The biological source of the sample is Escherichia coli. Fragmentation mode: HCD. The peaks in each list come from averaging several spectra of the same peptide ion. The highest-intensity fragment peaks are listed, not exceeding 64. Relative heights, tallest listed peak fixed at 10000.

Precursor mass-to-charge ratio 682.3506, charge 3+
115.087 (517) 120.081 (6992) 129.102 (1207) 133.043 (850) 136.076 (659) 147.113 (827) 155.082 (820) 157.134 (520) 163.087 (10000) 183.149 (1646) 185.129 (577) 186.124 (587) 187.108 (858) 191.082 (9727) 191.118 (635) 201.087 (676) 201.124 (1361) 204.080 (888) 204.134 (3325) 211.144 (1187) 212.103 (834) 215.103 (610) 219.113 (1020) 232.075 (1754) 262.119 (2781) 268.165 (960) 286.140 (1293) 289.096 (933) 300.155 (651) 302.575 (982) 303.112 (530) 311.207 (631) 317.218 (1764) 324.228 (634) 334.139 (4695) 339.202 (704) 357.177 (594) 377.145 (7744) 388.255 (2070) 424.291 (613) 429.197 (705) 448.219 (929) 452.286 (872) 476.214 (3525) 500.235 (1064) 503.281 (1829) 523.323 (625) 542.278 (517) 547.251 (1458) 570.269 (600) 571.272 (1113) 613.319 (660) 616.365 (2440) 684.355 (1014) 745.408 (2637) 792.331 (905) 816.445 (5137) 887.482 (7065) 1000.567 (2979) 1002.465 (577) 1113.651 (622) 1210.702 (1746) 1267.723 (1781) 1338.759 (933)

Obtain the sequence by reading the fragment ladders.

The precursor m/z of 682.3506 at charge 3+ translates to a neutral mass of 2044.030 Da.

Reading the y ions from the C-terminus, with water plus a proton (19.018) as the start:
y1 147.113: +128.095 = K
y2 204.134: +57.021 = G
y3 317.218: +113.084 = L/I
y4 388.255: +71.037 = A
y5 503.281: +115.026 = D
y6 616.365: +113.084 = L/I
y7 745.408: +129.043 = E
y8 816.445: +71.037 = A
y9 887.482: +71.037 = A
y10 1000.567: +113.085 = L/I
y11 1113.651: +113.084 = L/I
y12 1210.702: +97.051 = P
y13 1267.723: +57.021 = G
y14 1338.759: +71.036 = A
From the final y ion to the whole peptide (MH+): 706.28 = an unresolved gap

b series (read from the N-terminus; start 1.007, a proton):
b1 191.082: +190.075 = F with the terminal +43.01
b2 262.119: +71.037 = A
b3 377.145: +115.026 = D
b4 476.214: +99.069 = V
b5 547.251: +71.037 = A

From b 547.251, y 1338.759 and the neutral mass: 160.03 = possibly C + G

Combined: [Carbamyl]-FADVA[160.03]AGPLLAAELDALGK. These steps give only the mass of each gap. L is written for L/I.

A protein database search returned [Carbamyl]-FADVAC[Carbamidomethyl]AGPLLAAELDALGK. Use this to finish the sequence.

C[Carbamidomethyl] weighs 160.031, for the gap of 160.03.
Calculated mass 2044.030 Da; observed 2044.030 Da.

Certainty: 0.99
Annotation: 120.081 immonium F, 129.102 y1-H2O, 133.043 immonium C(cam), 147.113 y1, 155.082 int. GP, 157.134 int. LA-CO, 163.087 a1, 183.149 int. PL-CO, 185.129 int. LA, 186.124 y2-H2O, 187.108 y2-NH3, 191.082 b1, 201.087 int. AE, 204.080 int. AC[Carbamidomethyl]-CO, 204.134 y2, 211.144 int. PL, 215.103 int. DV, 232.075 int. AC[Carbamidomethyl], 262.119 b2, 268.165 int. GPL, 286.140 int. ADV, 289.096 int. C[Carbamidomethyl]AG, 300.155 int. LDA, 303.112 int. AC[Carbamidomethyl]A, 317.218 y3, 324.228 int. PLL, 339.202 int. AGPL, 357.177 int. ADVA, 377.145 b3, 388.255 y4, 429.197 int. AELD, 448.219 a4, 476.214 b4, 503.281 y5, 547.251 b5, 616.365 y6, 745.408 y7, 816.445 y8, 887.482 y9, 1000.567 y10, 1113.651 y11, 1210.702 y12, 1267.723 y13, 1338.759 y14